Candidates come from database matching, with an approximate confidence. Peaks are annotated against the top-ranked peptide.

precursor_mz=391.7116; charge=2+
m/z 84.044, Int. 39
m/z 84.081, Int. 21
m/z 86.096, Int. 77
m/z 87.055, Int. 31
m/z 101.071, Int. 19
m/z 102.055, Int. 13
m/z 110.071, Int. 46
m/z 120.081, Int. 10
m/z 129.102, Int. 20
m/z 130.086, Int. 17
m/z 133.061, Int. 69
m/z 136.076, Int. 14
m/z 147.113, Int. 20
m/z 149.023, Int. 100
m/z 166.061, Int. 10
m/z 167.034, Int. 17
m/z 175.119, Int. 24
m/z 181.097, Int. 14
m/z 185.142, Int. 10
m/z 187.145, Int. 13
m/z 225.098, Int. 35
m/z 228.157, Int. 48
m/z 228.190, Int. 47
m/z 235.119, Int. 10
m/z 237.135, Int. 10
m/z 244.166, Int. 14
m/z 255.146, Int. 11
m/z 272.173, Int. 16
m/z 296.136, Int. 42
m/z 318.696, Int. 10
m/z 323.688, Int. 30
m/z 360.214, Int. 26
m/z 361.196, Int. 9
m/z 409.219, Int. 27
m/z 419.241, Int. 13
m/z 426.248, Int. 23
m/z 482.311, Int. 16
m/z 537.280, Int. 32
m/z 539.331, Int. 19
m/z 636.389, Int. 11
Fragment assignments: 133.061 [y(1) +N], 225.098 [b(2) +SH], 296.136 [b(3) +A], 409.219 [b(4) +L], 537.280 [b(5) +Q], 84.044 [imm Q-NH3], 86.096 [imm L/I], 87.055 [imm N], 101.071 [imm Q], 110.071 [imm H]
Proposed sequence: SHALQLN, 95%
Share of listed intensity explained: 41%
Measured neutral mass: 781.409 Da
Termini: one end was not made by the enzyme

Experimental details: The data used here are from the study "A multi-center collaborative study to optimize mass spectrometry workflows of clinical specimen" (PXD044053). The sample under study is from Homo sapiens. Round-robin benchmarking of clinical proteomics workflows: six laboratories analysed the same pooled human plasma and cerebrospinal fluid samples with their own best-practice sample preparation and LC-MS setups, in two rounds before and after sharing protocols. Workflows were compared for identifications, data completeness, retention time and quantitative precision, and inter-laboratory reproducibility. Proteolytic enzyme: trypsin. MS2 fragmentation method: HCD.